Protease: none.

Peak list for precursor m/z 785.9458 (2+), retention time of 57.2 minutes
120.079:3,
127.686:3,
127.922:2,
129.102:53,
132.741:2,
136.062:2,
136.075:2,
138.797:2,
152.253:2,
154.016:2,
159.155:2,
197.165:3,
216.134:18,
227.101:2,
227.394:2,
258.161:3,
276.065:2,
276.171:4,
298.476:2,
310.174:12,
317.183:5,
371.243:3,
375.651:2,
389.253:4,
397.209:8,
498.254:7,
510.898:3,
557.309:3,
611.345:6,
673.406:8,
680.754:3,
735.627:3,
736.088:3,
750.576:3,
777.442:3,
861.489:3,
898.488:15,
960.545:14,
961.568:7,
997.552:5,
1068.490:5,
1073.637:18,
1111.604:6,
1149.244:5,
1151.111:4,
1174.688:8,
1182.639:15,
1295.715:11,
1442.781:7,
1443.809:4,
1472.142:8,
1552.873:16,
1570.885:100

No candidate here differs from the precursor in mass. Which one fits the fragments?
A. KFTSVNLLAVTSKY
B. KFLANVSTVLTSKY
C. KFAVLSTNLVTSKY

KFLANVSTVLTSKY, choice B.

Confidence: 99%
Marked peaks: 120.079 (immonium F); 136.075 (immonium Y); 258.161 (b2-H2O); 276.171 (b2); 310.174 (y2); 317.183 (TSK internal); 371.243 (b3-H2O); 389.253 (b3); 397.209 (y3); 498.254 (y4); 557.309 (b5-NH3); 611.345 (y5); 673.406 (b6); 777.442 (prec-NH3²⁺); 861.489 (b8); 898.488 (y8); 960.545 (b9); 997.552 (y9); 1073.637 (b10); 1111.604 (y10); 1174.688 (b11); 1182.639 (y11); 1295.715 (y12); 1442.781 (y13); 1570.885 (prec)